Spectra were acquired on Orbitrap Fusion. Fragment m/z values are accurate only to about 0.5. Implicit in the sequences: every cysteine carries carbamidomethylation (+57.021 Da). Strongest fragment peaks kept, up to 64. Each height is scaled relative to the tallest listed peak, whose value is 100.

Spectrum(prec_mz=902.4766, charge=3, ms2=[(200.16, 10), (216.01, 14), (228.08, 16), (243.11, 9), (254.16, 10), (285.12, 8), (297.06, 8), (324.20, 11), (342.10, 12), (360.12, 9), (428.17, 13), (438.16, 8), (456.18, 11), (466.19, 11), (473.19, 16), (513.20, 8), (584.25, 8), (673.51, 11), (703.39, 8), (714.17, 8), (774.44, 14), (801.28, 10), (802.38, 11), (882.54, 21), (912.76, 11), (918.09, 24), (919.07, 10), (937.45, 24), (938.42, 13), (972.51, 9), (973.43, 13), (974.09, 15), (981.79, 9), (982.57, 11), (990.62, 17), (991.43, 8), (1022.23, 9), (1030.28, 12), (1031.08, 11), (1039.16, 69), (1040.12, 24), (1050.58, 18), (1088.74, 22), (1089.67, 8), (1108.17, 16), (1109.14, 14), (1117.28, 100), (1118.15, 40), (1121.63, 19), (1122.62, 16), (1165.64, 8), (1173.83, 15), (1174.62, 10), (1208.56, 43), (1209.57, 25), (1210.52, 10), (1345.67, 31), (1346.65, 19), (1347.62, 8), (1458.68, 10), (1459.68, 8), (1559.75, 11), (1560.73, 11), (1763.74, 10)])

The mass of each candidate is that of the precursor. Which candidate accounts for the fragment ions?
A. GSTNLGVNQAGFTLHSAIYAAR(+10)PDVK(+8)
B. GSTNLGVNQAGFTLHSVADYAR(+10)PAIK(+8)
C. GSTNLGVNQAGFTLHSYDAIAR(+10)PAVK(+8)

A = GSTNLGVNQAGFTLHSAIYAAR(+10)PDVK(+8). Matches among the b and y ions: 22 for A, 17 for B and 17 for C.

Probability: 99%
Explained peaks: 228.08 = b3-H2O; 254.16 = y2; 342.10 = b4-H2O; 360.12 = b4; 456.18 = b5-NH3; 466.19 = y4; 473.19 = b5; 513.20 = b6-NH3; 673.51 = y12^2; 703.39 = y6; 774.44 = y7; 882.54 = y16^2; 918.09 = y17^2; 937.45 = y8; 938.42 = y8 iso1; 1039.16 = y19^2; 1050.58 = y9; 1088.74 = y20^2; 1108.17 = y21-H2O^2; 1117.28 = y21^2; 1121.63 = y10; 1122.62 = y10 iso1; 1173.83 = y22^2; 1208.56 = y11; 1209.57 = y11 iso1; 1345.67 = y12; 1346.65 = y12 iso1; 1458.68 = y13; 1459.68 = y13 iso1; 1559.75 = y14; 1560.73 = y14 iso1